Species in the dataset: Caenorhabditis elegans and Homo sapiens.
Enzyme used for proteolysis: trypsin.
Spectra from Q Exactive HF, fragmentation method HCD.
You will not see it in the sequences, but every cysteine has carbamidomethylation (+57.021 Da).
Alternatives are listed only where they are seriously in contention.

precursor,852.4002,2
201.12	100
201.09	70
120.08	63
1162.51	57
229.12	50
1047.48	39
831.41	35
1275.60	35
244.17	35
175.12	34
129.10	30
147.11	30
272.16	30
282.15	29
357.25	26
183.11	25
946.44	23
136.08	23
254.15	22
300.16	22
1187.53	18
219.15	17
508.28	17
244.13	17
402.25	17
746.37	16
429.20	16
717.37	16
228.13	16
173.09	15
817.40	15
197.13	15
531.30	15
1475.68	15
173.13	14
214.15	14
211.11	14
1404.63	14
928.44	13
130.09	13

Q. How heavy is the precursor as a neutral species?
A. 1702.786 Da. Working: subtract the proton mass 1.00728 from the m/z, then multiply by 2.

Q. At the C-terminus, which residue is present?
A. R (arginine).

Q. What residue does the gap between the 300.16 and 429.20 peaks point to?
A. gap=129.04; residue=glutamate (E); residue mass=129.04

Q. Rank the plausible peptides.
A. EVAELDTDNWENIR (prob. 99%)

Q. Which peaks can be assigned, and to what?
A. 173.09: internal AE-CO, 175.12: y1, 201.09: internal AE, 201.12: a2, 211.11: b2-H2O, 228.13: internal NI, 229.12: b2, 272.16: a3, 282.15: b3-H2O, 300.16: b3, 402.25: y3, 429.20: b4, 531.30: y4, 717.37: y5, 831.41: y6, 946.44: y7, 1047.48: y8, 1162.51: y9, 1275.60: y10, 1404.63: y11, 1475.68: y12

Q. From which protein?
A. Cytochrome c oxidase assembly protein COX16 homolog, mitochondrial (cox-16, A0A1N7SYS3, Caenorhabditis elegans), residues 70 to 83.

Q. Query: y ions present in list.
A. y1, y3, y4, y5, y6, y7, y8, y9, y10, y11 and y12.

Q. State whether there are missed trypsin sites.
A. The peptide contains none.

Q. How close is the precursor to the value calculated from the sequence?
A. +3.5 ppm, based on a calculated m/z of 852.3972.